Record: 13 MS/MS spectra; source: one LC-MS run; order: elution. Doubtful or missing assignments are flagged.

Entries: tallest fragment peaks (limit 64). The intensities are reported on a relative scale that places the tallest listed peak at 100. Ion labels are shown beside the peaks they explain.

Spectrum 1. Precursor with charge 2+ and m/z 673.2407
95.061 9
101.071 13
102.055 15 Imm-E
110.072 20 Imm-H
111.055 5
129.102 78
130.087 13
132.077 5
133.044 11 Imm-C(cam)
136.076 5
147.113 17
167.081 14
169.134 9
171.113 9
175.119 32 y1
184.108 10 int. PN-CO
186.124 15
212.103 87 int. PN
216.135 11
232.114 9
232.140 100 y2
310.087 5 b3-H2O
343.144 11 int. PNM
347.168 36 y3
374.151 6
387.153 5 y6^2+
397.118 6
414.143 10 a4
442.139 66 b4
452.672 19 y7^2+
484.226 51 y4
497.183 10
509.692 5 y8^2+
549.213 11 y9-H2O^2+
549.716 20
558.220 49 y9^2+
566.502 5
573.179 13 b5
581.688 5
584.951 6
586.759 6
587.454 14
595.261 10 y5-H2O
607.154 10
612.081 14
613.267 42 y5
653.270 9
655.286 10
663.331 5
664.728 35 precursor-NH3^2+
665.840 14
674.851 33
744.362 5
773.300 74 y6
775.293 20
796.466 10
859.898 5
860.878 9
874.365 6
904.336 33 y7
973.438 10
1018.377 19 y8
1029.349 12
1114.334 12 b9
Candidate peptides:
1. C[Pyro-carbamidomethyl]SPNMC[Carbamidomethyl]EHDGR: 0.75

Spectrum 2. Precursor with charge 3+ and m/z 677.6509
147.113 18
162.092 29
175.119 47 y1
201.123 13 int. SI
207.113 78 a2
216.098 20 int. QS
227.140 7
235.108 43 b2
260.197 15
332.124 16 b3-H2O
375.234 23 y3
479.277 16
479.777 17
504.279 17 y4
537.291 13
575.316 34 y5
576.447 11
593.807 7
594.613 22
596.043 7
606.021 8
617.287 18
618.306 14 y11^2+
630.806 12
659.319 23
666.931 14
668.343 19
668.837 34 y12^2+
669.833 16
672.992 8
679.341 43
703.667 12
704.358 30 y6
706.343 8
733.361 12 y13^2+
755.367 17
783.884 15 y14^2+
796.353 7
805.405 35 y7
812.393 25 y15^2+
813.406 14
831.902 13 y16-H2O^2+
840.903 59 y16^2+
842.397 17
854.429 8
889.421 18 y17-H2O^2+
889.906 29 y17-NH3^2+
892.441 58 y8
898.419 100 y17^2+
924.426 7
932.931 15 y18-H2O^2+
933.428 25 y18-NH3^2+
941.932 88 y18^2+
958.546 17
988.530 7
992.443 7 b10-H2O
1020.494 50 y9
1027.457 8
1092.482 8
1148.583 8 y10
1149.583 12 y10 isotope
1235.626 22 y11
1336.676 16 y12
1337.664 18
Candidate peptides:
1. FSDGGTETSKQSTEAESIR picked at isotope +1: 0.99
Elemental formula: C82H132N24O36

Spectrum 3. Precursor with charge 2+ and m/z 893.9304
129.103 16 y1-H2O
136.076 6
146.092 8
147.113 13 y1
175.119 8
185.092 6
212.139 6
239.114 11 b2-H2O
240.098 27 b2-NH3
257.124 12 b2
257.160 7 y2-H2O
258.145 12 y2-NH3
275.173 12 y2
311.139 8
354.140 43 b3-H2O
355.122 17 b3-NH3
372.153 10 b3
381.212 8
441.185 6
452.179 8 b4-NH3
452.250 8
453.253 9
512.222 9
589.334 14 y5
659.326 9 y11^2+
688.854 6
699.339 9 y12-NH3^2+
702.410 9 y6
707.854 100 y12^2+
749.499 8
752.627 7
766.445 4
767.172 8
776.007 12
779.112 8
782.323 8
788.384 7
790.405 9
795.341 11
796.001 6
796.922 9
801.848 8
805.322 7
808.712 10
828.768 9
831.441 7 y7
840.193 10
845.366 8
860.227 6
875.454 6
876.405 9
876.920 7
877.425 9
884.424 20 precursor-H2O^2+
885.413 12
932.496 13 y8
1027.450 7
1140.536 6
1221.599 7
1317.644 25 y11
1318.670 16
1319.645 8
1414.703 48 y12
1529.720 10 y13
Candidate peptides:
1. QQDPPC[Carbamidomethyl]QTELSNIQK picked at isotope +1: 0.99
Elemental formula: C73H120N22O28S

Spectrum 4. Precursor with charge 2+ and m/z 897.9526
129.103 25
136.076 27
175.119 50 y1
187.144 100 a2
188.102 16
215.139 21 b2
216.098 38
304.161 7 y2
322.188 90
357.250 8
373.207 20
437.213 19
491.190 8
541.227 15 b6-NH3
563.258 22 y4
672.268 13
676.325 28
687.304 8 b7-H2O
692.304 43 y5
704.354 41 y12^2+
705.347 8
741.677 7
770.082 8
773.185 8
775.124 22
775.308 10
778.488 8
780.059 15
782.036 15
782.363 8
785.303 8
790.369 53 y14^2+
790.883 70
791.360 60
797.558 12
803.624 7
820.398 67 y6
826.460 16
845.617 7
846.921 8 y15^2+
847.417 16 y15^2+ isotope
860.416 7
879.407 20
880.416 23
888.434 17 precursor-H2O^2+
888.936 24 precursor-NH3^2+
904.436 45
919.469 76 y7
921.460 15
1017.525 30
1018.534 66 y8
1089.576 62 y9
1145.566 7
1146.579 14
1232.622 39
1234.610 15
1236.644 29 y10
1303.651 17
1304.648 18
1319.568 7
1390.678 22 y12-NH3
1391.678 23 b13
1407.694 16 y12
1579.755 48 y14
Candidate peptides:
1. TIGDGNFAVVKEC[Carbamidomethyl]VER picked at isotope +1: 0.99
Elemental formula: C76H124N22O26S

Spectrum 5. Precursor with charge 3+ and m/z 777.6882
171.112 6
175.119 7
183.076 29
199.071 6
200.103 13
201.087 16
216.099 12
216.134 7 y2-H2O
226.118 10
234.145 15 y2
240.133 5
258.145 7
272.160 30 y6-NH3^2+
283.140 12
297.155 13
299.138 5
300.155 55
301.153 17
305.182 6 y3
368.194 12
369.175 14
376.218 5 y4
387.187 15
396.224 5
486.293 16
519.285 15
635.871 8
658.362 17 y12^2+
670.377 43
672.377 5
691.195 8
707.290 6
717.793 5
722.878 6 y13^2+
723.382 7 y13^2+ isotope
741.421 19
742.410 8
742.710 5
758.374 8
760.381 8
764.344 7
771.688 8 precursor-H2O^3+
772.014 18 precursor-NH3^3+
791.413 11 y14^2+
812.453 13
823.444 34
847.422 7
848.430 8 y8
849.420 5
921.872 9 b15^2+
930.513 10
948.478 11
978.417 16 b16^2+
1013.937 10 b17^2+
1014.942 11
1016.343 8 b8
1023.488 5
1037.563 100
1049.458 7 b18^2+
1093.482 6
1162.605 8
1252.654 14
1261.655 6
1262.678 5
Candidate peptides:
1. C[Pyro-carbamidomethyl]FSEENHEPLRTQC[Carbamidomethyl]ALAASK: 0.35

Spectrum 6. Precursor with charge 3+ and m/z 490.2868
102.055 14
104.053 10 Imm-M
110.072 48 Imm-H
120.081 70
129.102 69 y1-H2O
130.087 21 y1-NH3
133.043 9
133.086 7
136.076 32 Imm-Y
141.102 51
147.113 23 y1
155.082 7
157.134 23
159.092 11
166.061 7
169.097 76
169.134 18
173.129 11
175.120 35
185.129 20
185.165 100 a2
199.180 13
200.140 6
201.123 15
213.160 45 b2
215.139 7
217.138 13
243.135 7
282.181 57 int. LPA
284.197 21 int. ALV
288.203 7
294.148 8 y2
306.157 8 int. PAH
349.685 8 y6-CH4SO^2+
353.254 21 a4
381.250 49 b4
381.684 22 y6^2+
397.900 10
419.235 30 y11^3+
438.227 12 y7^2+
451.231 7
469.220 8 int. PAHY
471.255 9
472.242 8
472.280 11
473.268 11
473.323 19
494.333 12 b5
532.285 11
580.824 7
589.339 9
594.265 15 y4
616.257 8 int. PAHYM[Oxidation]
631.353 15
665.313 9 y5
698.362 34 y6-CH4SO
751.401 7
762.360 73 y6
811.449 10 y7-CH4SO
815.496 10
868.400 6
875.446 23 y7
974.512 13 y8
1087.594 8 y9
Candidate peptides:
1. VLPALVIPAHYM[Oxidation]K picked at isotope +1: 0.99
Elemental formula: C70H114N16O16S

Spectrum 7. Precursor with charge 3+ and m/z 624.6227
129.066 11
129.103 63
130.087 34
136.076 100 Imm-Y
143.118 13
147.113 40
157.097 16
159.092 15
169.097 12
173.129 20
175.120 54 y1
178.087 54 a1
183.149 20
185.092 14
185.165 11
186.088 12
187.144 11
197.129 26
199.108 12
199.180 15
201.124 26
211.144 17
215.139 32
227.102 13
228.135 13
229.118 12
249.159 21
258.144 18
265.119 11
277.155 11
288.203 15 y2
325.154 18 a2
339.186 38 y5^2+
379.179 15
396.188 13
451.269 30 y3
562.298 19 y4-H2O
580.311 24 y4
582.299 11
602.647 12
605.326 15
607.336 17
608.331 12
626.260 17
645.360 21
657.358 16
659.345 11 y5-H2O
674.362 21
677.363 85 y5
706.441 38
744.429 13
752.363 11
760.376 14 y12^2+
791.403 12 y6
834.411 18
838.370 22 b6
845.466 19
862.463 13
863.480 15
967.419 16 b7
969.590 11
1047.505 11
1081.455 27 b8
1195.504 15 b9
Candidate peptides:
1. [Acetyl]-YFDRVDENNPEYLR: 0.80

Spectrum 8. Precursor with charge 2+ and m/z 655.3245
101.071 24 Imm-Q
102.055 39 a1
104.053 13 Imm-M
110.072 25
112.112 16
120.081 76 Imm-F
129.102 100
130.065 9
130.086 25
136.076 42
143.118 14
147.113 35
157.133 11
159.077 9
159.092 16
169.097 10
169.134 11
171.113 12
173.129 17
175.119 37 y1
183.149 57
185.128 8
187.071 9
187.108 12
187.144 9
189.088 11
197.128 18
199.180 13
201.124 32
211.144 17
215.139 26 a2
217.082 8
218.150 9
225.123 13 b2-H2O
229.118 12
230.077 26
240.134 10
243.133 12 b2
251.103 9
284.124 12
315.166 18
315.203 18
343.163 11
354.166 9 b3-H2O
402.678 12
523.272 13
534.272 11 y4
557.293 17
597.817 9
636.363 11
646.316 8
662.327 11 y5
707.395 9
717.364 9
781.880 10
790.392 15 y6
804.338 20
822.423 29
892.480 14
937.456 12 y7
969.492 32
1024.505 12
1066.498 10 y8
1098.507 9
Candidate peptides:
1. ELEFQQMLDR picked at isotope +1: 0.90
Elemental formula: C56H89N15O19S

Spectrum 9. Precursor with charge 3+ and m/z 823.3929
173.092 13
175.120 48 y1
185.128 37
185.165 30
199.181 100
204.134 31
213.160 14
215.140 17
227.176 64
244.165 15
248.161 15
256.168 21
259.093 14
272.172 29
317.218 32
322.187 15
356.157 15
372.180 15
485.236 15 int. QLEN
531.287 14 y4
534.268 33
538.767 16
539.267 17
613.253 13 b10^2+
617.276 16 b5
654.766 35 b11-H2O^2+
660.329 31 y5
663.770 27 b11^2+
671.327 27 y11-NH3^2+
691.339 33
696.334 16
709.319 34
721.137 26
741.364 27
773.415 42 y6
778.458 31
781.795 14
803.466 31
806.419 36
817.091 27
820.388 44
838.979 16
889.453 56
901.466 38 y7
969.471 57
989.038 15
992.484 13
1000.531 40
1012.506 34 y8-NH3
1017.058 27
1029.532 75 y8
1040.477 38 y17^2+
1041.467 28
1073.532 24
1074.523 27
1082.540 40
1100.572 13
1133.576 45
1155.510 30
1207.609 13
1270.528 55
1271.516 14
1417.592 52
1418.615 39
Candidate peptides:
1. HNHDLS[Formyl]SYQDTIQQLENELR: 0.40
2. HNHDLSS[Formyl]YQDTIQQLENELR: 0.40

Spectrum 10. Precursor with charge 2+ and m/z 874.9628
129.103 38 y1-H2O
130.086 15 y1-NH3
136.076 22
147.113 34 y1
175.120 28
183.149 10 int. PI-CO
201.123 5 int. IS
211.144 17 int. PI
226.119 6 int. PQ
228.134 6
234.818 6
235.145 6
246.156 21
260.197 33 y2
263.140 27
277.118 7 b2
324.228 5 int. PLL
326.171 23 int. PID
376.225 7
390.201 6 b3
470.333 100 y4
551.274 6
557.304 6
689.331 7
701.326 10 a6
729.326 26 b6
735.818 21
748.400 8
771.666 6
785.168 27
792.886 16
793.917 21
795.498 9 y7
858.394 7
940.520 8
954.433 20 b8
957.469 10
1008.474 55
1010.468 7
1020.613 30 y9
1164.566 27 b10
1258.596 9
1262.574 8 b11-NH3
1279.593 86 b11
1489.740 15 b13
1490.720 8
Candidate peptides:
1. [Formyl]-FTISDHPQPIDPLLK: 0.80
2. FT[Formyl]ISDHPQPIDPLLK: 0.05

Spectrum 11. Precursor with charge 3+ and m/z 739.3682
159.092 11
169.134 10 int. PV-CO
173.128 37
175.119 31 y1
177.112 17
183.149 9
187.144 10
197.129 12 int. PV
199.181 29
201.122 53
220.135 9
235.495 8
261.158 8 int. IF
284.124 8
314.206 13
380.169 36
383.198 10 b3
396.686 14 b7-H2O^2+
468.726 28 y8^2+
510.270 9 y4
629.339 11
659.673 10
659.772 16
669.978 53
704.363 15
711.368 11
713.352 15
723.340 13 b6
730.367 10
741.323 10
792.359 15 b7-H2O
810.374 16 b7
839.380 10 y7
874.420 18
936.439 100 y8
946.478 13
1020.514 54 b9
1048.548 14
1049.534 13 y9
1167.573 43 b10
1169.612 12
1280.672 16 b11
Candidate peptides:
1. [Formyl]-RPTPQDSPIFLPVDDTSFR: 0.60
2. RPT[Formyl]PQDSPIFLPVDDTSFR: 0.15

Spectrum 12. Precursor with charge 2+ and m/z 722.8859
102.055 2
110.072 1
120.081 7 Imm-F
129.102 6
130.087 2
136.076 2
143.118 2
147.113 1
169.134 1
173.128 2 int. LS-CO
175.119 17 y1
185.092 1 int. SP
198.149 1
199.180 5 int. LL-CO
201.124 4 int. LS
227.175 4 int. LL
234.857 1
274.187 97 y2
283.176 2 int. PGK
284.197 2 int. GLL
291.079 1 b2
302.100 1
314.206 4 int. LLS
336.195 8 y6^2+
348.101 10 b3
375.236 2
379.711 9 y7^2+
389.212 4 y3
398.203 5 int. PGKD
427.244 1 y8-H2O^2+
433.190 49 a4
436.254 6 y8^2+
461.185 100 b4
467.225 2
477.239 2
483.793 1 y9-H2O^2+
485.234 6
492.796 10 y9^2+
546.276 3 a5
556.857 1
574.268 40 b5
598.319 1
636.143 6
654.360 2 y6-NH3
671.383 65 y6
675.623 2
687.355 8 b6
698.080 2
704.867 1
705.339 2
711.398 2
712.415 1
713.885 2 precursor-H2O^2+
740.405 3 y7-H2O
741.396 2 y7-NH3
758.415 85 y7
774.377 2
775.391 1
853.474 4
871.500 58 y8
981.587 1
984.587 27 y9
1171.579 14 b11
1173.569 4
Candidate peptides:
1. C[Pyro-carbamidomethyl]FGLLLSPGKDVR: 0.75

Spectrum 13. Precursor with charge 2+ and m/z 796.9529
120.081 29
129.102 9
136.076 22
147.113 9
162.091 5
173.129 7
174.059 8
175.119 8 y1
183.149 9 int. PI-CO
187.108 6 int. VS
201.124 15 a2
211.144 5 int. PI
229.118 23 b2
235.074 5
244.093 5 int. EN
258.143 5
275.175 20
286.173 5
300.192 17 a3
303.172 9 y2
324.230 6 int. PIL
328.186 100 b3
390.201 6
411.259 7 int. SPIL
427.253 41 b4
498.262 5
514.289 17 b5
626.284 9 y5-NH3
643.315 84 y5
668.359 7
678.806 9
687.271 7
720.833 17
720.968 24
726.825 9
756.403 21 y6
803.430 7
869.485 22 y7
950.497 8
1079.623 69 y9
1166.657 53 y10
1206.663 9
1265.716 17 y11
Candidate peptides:
1. [Formyl]-SIVVSPILIPENQR: 0.85
Elemental formula: C71H121N19O22

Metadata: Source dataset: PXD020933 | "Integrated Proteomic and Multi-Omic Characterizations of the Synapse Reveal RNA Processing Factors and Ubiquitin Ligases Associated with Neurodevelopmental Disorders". Species in the dataset: Homo sapiens and Mus musculus. Experimental condition: strain: hiPSC-derived induced neurons; material: induced neurons; time: 3 weeks; extract: postsynaptic density fraction. Digestion of the proteins employed trypsin. Fragment spectra were generated by HCD and measured on Q Exactive.